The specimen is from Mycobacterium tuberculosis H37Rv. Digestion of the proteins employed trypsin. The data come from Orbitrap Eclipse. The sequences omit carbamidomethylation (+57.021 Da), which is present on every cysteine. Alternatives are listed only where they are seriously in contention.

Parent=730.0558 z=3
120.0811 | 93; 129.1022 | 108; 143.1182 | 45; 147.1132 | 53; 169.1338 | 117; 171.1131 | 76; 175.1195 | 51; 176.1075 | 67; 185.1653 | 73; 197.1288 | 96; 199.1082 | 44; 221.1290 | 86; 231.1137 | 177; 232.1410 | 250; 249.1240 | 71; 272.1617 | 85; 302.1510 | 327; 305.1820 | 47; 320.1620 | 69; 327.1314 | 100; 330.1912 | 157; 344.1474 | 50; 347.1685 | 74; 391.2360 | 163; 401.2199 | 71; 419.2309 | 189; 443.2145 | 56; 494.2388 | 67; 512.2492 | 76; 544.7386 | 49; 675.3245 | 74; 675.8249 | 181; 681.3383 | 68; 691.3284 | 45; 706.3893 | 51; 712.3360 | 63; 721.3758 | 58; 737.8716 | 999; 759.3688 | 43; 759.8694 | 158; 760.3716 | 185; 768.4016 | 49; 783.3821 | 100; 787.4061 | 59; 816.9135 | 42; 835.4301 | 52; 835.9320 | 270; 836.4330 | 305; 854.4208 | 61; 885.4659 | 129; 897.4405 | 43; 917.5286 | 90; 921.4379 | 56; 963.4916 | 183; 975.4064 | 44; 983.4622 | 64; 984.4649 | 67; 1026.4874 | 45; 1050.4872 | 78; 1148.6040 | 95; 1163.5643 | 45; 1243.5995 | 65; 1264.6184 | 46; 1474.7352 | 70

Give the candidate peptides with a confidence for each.
1. FTAVVPVPNDGKGAELVFN[Deamidated]GR	highly likely

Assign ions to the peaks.
120.0811 [F immonium]; 143.1182 [internal AV-CO]; 169.1338 [internal VP-CO]; 171.1131 [internal AV]; 175.1195 [y1]; 197.1288 [internal VP]; 221.1290 [a2]; 231.1137 [b2-H2O]; 232.1410 [y2]; 249.1240 [b2]; 272.1617 [internal TAV]; 302.1510 [b3-H2O]; 320.1620 [b3]; 327.1314 [internal PND]; 347.1685 [y3]; 391.2360 [a4]; 401.2199 [b4-H2O]; 419.2309 [b4]; 494.2388 [y4]; 512.2492 [internal PNDGK]; 706.3893 [y6]; 737.8716 [y14++]; 787.4061 [y15++]; 835.4301 [y7]; 835.9320 [y16++]; 836.4330 [y16++ M+1]; 885.4659 [y17++]; 963.4916 [y9]; 1148.6040 [y11]; 1474.7352 [y14]

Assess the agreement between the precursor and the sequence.
Theory gives m/z 730.0514; the error is then +6.0 ppm.

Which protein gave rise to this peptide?
(3R)-hydroxyacyl-ACP dehydratase subunit HadB (hadB, I6WYY7), residues 87 to 107.

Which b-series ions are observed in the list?
b2, b3 and b4.